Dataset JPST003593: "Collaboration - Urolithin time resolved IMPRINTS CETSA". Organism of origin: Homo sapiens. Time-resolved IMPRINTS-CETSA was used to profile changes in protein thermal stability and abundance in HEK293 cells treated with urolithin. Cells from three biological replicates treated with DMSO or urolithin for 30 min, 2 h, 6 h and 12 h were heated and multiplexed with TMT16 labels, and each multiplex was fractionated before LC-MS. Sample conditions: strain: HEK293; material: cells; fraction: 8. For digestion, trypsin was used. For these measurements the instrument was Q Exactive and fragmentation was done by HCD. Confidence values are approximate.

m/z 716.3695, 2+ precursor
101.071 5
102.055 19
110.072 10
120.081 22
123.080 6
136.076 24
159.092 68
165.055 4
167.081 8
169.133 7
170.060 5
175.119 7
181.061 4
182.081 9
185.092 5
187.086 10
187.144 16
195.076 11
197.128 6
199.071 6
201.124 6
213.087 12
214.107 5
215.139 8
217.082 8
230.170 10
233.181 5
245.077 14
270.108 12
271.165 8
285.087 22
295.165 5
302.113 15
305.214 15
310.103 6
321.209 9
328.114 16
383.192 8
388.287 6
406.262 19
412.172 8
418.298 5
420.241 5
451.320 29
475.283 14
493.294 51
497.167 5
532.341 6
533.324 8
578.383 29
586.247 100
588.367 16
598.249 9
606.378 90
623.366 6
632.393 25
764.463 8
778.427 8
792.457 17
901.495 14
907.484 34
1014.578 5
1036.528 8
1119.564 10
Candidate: (+304.21)-TSIWDETLY (firm, 99%)
Intensity explained: 53%
Bonds covered: 8 of 8
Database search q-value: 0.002
Neutral mass: 1430.724 Da
Termini: one end was not made by the enzyme
Residues whose order the peaks leave open: none
Fragment matches: 102.055 -> imm E, 136.076 -> imm Y, 159.092 -> imm W, 182.081 -> y_1, 187.144 -> internal TL-CO, 197.128 -> internal TL-H2O, 201.124 -> internal SI, 215.139 -> internal TL, 217.082 -> internal DE-CO, 245.077 -> internal DE, 295.165 -> y_2, 302.113 -> internal WD, 305.214 -> intact tag, 406.262 -> b_1, 475.283 -> b_2-H2O, 493.294 -> b_2, 578.383 -> a_3, 588.367 -> b_3-H2O, 606.378 -> b_3, 764.463 -> a_4, 792.457 -> b_4, 907.484 -> b_5, 1036.528 -> b_6, 1119.564 -> b_7-H2O